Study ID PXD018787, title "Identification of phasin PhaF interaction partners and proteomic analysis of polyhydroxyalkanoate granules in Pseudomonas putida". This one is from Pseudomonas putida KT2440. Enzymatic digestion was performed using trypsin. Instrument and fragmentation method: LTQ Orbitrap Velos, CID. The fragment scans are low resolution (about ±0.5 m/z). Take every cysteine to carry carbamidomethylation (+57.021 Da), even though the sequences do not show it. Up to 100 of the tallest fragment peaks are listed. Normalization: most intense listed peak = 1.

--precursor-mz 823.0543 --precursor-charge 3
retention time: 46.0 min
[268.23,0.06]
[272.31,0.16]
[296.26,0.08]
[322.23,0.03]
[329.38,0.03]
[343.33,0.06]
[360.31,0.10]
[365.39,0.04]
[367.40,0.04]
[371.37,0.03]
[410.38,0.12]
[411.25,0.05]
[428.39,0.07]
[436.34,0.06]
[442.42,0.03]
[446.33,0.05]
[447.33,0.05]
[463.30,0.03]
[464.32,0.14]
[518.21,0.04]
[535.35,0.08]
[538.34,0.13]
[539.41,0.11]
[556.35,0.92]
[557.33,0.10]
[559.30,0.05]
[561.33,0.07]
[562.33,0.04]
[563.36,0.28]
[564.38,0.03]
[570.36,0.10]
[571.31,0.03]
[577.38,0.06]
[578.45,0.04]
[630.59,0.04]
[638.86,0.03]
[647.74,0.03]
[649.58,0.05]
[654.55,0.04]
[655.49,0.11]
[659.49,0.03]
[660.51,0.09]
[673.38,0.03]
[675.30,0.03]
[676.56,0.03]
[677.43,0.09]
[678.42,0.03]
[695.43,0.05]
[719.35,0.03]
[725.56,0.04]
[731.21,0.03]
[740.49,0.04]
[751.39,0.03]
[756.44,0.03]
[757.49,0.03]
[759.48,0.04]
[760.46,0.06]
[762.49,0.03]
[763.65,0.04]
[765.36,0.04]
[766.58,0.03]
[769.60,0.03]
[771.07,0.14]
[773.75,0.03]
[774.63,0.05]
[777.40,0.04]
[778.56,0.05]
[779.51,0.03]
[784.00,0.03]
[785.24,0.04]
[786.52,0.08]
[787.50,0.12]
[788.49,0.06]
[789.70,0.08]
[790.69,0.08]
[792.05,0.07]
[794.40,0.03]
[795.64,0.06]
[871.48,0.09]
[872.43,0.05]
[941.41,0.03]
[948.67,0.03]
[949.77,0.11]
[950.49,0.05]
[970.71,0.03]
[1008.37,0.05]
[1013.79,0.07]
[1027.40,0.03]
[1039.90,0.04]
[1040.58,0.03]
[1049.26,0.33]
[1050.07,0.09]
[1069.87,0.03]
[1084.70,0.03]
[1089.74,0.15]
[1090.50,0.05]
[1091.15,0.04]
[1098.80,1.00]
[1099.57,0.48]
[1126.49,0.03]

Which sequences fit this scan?
#1 HSAPPVAASQYSEDGVDWQAVPR (98%)

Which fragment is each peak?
[(272.31, "y2 +PR"), (371.37, "y3 +V"), (442.42, "y4 +A"), (570.36, "y5 +Q"), (756.44, "y6 +W"), (871.48, "y7 +D"), (970.71, "y8 +V"), (296.26, "b3 +HSA"), (660.51, "b7"), (949.77, "b18^2+"), (1049.26, "b20^2+ +QA"), (1098.80, "b21^2+ +V"), (1089.74, "b21-H2O^2+"), (872.43, "y7 13C")]